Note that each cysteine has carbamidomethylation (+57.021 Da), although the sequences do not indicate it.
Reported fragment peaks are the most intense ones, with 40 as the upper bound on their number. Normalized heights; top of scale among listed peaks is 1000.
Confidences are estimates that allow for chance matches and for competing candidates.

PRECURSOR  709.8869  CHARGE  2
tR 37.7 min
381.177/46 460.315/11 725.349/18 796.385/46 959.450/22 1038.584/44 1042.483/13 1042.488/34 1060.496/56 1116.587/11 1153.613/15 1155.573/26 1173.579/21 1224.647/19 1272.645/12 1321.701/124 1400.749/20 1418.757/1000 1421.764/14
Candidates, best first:
1) PPADGSSIAYTLVK (prob. 99%)
PTMs: none; Formula: C64H103N15O21; Mass error: +9.8 ppm; Matched intensity: 95%; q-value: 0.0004
Assigned peaks: b4 = 381.177, y4 = 460.315, b8 = 725.349, b9 = 796.385, b10 = 959.450, y10 = 1038.584, b11-H2O = 1042.483, b11 = 1060.496, y11 = 1153.613, b12-H2O = 1155.573, b12 = 1173.579, y12 = 1224.647, b13 = 1272.645, y13 = 1321.701, precursor = 1418.757

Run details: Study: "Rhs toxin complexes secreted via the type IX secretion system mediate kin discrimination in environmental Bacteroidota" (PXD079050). Origin (species): Chryseobacterium nematophagum. Protein digestion was performed with trypsin. The data come from timsTOF HT.